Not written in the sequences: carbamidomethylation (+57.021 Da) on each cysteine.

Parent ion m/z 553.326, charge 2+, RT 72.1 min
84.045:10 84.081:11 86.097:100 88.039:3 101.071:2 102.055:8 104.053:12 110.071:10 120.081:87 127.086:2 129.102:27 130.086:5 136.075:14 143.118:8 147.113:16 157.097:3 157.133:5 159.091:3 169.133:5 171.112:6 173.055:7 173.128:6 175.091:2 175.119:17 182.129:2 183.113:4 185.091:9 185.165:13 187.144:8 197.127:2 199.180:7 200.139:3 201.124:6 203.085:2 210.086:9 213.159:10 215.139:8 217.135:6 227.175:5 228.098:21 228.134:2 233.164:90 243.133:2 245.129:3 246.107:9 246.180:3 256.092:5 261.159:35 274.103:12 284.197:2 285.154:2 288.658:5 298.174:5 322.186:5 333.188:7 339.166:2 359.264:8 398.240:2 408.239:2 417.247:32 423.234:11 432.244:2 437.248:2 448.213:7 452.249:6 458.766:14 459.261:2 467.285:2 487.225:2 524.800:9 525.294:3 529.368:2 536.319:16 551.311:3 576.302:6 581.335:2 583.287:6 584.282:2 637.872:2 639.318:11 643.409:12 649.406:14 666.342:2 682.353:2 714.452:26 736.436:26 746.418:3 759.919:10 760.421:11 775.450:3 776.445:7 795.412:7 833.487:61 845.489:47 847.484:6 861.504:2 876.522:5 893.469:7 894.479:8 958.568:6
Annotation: immonium K-NH3 = 84.081 | immonium L/I = 86.097 | immonium M = 104.053 | immonium F = 120.081 | y1-H2O = 129.102 | y1-NH3 = 130.086 | int(GL-CO) = 143.118 | y1 = 147.113 | int(GL) = 171.112 | int(MA-CO) = 175.091 | int(LV-CO) = 185.165 | int(LL-CO) = 199.180 | int(MA) = 203.085 | int(LV) = 213.159 | int(LM-CO) = 217.135 | int(LL) = 227.175 | a2 = 233.164 | int(LM) = 245.129 | y2 = 246.180 | b2 = 261.159 | int(GLL) = 284.197 | int(NGL) = 285.154 | y3 = 359.264 | int(NGLL) = 398.240 | y5 = 529.368 | y6 = 643.409 | y7 = 714.452 | y8 = 845.489 | y9 = 958.568
Top candidate: FLMANGLLVK - 99%
Matched intensity: 51% | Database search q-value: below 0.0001 | Order not fixed by the main ion series: G6-L7
Likely interfering peptide: DGTPSLLTFR, charge 2, m/z 553.80; its peaks: b2 = 173.055 | y1 = 175.119 | b3 = 274.103 | y2 = 322.186 | y3 = 423.234 | y4 = 536.319 | y6 = 736.436 | y7 = 833.487

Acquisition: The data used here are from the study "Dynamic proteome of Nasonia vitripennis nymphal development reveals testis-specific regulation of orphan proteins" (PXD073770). The biological material was derived from Nasonia vitripennis. The peptides result from digestion with trypsin. Source instrument: Q Exactive HF.